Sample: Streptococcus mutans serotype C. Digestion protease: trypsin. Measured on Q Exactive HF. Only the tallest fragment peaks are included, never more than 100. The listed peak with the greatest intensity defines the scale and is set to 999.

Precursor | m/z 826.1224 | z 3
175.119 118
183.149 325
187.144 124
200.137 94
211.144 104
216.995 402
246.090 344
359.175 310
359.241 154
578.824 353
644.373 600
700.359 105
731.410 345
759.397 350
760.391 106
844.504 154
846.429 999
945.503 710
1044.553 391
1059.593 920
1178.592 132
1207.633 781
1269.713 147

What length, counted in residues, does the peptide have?
Its length is 23 residues.

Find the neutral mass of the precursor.
2475.345 Da [(m/z − 1.00728) × 3].

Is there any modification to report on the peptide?
Yes, the following: deamidation on N17.

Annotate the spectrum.
y1 (175.119); y3 (359.241); y6 (644.373); y7 (759.397); y8 (846.429); y9 (945.503); y10 (1044.553); y11 (1207.633); b7 (731.410); b8 (844.504); b10 (1059.593); b11^2+ (578.824); b12 (1269.713); internal PI-CO (183.149); internal PI (211.144)

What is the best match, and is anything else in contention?
#1 RLIAGYGITNPIYVVSN[Deamidated]GIDLAR, 99%

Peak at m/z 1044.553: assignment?
At m/z 1044.553 the ion is y10, which denotes the last 10 residues (VVSNGIDLAR), charge 1+.

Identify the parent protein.
Glycosyltransferase (IGS65_000790, A0AAX1K2N6), residues 118 to 140.

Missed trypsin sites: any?
The enzyme failed to cut after R1, giving a count of 1.